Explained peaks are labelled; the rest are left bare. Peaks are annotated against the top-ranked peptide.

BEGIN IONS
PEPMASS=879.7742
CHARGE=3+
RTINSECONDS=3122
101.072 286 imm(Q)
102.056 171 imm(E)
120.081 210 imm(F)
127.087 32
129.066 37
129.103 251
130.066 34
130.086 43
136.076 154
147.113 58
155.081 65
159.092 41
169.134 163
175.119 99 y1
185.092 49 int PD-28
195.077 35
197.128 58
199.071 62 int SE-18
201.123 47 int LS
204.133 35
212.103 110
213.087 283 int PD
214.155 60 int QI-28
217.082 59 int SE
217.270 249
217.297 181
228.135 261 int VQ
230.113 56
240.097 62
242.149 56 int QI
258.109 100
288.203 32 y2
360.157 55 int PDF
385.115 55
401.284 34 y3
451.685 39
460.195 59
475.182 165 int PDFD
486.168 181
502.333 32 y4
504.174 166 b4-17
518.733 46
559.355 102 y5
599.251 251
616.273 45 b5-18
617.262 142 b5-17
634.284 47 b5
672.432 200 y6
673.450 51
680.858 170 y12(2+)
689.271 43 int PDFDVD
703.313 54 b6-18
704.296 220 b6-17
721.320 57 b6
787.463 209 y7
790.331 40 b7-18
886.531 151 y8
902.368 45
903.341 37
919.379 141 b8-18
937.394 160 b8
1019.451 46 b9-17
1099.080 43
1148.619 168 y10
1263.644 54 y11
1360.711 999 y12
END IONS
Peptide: [Carbamidomethyl]-QSM[Oxidation]TLSSEVQIPDFDVDLGTILR [moderate, 65%]
Measured neutral mass: 2636.301 Da

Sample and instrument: Organism(s): Homo sapiens. The digestion used trypsin. Recorded on Q Exactive.